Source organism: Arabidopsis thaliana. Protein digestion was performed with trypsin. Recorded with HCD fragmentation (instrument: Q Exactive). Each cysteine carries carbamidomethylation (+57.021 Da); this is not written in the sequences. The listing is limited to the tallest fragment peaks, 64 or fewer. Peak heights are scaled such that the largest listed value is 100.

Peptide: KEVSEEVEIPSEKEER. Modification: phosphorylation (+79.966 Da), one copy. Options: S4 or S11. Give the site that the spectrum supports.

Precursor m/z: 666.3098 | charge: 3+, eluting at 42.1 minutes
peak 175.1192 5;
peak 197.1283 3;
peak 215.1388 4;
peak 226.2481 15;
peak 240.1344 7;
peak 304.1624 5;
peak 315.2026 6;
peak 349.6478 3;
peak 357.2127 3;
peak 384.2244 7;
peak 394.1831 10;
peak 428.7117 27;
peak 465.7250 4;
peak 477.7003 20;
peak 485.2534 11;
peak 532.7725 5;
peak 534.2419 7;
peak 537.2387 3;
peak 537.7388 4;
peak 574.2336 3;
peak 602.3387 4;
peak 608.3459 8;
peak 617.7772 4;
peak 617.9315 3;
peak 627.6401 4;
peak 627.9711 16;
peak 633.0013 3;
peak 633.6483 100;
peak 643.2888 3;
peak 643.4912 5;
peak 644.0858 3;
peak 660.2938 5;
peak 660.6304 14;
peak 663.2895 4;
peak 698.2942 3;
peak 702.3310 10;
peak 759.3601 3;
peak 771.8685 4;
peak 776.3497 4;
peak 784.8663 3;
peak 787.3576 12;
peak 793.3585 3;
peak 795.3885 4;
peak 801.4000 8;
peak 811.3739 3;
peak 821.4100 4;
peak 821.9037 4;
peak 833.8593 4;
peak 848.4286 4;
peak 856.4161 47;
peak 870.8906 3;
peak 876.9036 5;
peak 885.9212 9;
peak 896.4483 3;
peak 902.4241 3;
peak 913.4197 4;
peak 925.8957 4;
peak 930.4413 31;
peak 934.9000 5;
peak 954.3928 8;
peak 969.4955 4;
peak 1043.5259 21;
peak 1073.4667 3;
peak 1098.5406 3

Assigned site S11: KEVSEEVEIPS(+79.97)EKEER. The modification must be on S11, not on S4, to fit y7++ at 477.7003, b8 at 930.4413 and b9 at 1043.5259.

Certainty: 99%
Identified fragments:
- 175.12: y1
- 240.13: b2-H2O
- 304.16: y2
- 357.21: b3
- 428.71: y7-H3PO4++
- 465.73: b8++
- 477.70: y7++
- 485.25: y8-H3PO4++
- 534.24: y8++
- 633.65: precursor-H3PO4+++
- 660.63: precursor-NH3+++
- 702.33: b6
- 759.36: y6-H3PO4
- 771.87: y13-H3PO4++
- 801.40: b7
- 821.41: y14-H3PO4++
- 856.42: y7-H3PO4
- 885.92: y15-H3PO4++
- 913.42: b8-NH3
- 930.44: b8
- 954.39: y7
- 969.50: y8-H3PO4
- 1043.53: b9
- 1098.54: y9-H3PO4